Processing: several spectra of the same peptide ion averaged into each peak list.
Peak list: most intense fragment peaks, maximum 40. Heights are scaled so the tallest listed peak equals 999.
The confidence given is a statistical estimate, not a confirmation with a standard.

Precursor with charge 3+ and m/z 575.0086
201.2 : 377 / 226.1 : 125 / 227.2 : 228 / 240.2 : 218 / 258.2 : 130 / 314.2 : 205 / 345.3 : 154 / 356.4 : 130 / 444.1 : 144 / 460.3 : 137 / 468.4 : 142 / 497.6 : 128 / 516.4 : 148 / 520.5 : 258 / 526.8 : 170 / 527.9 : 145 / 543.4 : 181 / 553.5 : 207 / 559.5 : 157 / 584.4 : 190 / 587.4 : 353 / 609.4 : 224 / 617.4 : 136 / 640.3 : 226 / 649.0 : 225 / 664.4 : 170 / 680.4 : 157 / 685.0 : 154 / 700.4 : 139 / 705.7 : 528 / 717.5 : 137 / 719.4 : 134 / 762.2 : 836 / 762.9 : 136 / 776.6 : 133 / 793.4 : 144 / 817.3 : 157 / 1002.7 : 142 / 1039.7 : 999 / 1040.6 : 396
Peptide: SILIEKPNQLAIVER
ID confidence: confident
Other candidates: -
Modified residues: none | Chemical formula: C77H135N21O23 | Protein match: Starvation-sensing protein RspB (rspB, P38105) | Location: 3-17
Fragment ions: 516.4 (y4); 587.4 (y5); 700.4 (y6); 1039.7 (y9); 520.5 (y9²⁺); 584.4 (y10²⁺); 649.0 (y11²⁺); 705.7 (y12²⁺); 762.2 (y13²⁺); 201.2 (b2); 314.2 (b3); 1040.6 (y9 iso1)

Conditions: In terms of species, the sample is from Escherichia coli. Fragmentation: HCD. Expect fragment mass errors of up to 0.5 m/z.